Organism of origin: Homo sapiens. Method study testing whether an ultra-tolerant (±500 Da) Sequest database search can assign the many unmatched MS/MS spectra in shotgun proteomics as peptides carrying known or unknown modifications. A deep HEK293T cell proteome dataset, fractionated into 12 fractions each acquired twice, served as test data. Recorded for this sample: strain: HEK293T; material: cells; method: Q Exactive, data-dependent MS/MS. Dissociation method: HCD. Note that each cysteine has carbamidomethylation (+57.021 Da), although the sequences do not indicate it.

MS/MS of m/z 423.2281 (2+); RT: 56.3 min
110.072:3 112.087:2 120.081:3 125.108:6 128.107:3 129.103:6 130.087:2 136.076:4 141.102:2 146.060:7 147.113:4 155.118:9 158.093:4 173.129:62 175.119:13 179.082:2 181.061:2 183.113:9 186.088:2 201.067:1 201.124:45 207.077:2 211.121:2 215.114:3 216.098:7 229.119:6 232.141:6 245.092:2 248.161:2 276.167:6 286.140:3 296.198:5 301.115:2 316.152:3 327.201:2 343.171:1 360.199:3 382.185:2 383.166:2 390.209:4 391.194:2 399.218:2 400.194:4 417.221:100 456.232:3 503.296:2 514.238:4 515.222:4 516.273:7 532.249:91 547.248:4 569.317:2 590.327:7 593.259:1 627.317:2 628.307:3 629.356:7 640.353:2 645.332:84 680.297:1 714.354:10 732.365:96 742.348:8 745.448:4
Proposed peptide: LSLDGQGR (prob. 0.90)
Modifications: none | Chemical formula: C34H60N12O13 | Monoisotopic mass: 844.4403 Da | Precursor mass error: +1.6 ppm | Intensity explained: 81% | Observed mass: 844.442 Da | Residues whose order the peaks leave open: none
Peak identities:
175.12	y1
232.14	y2
360.20	y3
417.22	y4
532.25	y5
645.33	y6
732.37	y7
201.12	b2
158.09	y1-17
215.11	y2-17
343.17	y3-17
400.19	y4-17
514.24	y5-18
515.22	y5-17
627.32	y6-18
628.31	y6-17
714.35	y7-18
183.11	b2-18
296.20	b3-18
173.13	a2
186.09	internal-GQ
229.12	internal-LD
286.14	internal-LDG
301.12	internal-DGQ
316.15	internal-SLD
112.09	imm. R-17